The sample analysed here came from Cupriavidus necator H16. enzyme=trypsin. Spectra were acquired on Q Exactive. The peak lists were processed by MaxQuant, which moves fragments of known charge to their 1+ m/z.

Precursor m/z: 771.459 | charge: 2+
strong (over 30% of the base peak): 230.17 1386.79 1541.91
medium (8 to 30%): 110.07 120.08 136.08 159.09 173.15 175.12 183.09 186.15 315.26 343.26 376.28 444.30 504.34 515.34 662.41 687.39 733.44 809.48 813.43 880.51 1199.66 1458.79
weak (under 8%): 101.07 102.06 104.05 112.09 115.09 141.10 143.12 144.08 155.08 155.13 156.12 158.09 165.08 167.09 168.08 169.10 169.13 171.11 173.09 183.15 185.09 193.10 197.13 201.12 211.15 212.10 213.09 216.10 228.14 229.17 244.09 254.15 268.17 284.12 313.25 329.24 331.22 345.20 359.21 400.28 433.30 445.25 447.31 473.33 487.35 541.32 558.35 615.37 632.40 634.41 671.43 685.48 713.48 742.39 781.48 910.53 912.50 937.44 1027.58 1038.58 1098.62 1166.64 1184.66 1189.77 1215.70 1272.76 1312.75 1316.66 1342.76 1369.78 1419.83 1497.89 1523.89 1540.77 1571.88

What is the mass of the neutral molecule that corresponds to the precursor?
That works out to 1540.903 Da: (m/z − 1.00728) × 2.

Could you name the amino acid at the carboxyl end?
K = lysine.

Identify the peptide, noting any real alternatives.
(tmt)-ITAFFTQQK(tmt)
Estimated confidence: 0.99
Also possible: none in contention

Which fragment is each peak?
{"y1": 376.28, "y2": 504.34, "y3": 632.40, "y4": 733.44, "y5": 880.51, "y6": 1027.58, "y7": 1098.62, "y8": 1199.66, "b1": 343.26, "b2": 444.30, "b3": 515.34, "b4": 662.41, "b5": 809.48, "b6": 910.53, "b7": 1038.58, "b8": 1166.64, "y3-NH3": 615.37, "a1": 315.26, "a3": 487.35, "a4": 634.41, "a5": 781.48, "precursor": 1541.91, "Imm-Q": 101.07, "Imm-F": 120.08, "whole tag": 230.17}

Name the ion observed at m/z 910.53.
What appears at m/z 910.53 is b6, namely the first 6 residues (ITAFFT), charge 1+.

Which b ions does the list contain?
b1, b2, b3, b4, b5, b6, b7 and b8.

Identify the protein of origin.
Type VI secretion system tube protein Hcp (H16_B2432, Q0JYG0), residues 132 to 140.

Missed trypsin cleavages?
No missed cleavages.